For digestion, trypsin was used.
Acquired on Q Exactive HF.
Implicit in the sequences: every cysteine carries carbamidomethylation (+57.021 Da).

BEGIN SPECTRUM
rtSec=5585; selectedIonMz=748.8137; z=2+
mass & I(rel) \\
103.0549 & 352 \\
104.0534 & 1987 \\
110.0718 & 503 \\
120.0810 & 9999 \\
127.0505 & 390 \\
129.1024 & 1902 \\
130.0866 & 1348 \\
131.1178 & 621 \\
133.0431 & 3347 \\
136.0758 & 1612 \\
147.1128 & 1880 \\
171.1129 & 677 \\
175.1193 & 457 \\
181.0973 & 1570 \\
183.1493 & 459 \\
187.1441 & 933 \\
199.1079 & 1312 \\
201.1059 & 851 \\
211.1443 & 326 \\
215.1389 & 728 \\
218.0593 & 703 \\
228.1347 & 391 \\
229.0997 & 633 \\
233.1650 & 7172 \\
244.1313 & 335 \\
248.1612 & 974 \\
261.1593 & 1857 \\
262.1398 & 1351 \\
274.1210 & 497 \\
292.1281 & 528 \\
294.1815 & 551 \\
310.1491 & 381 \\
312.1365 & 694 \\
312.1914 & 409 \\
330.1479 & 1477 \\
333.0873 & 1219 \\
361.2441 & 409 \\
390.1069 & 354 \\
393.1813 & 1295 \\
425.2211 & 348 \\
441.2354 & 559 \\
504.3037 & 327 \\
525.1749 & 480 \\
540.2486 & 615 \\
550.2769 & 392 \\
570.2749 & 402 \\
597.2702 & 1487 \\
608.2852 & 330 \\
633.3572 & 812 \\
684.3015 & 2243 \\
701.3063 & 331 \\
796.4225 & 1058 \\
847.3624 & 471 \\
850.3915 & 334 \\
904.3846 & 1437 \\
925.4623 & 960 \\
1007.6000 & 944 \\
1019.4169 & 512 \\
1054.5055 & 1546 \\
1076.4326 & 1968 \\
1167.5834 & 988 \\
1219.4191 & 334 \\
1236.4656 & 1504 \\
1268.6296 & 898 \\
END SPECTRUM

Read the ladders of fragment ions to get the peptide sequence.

Precursor m/z 748.8137 at 2+ works out to 1495.613 Da neutral mass.

y ladder (C-terminus first), start = water + proton (19.018):
y1 147.1128: +128.0950 = K
y2 262.1398: +115.0270 = D
y3 393.1813: +131.0415 = M
y4 540.2486: +147.0673 = F
y5 597.2702: +57.0216 = G
y6 684.3015: +87.0313 = S
y7 847.3624: +163.0609 = Y
y8 904.3846: +57.0222 = G
y9 1019.4169: +115.0323 = D
y10 1076.4326: +57.0157 = G
y11 1236.4656: +160.0330 = C(+57.02)
Beyond the last y ion, up to the whole peptide (MH+): 260.15 = a gap, perhaps F + L/I

The steps fix <gap 260.15>CGDGYSGFMDK, where a mass stands for residues that they leave open.

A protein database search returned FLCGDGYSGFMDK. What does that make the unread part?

The gap of 260.15 is FL, calculated 260.152.
Calculated mass 1495.611 Da; observed 1495.613 Da.

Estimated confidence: very high, 99%
Peak assignments: 147.1128 is y1; 262.1398 is y2; 393.1813 is y3; 540.2486 is y4; 597.2702 is y5; 684.3015 is y6; 847.3624 is y7; 904.3846 is y8; 1019.4169 is y9; 1076.4326 is y10; 1236.4656 is y11; 261.1593 is b2; 129.1024 is y1-H2O; 130.0866 is y1-NH3; 244.1313 is y2-H2O; 233.1650 is a2; 218.0593 is int(CG); 274.1210 is int(LC); 292.1281 is int(SGF); 333.0873 is int(CGD); 390.1069 is int(CGDG); 104.0534 is M immonium; 120.0810 is F immonium; 133.0431 is C(cam) immonium; 136.0758 is Y immonium
Apparently also in the isolation window: MPTLEEYGTNLTK (2+), giving 229.0997 is b2; 248.1612 is y2; 330.1479 is b3; 361.2441 is y3; 633.3572 is y6; 796.4225 is y7; 925.4623 is y8; 1054.5055 is y9; 1167.5834 is y10; 1268.6296 is y11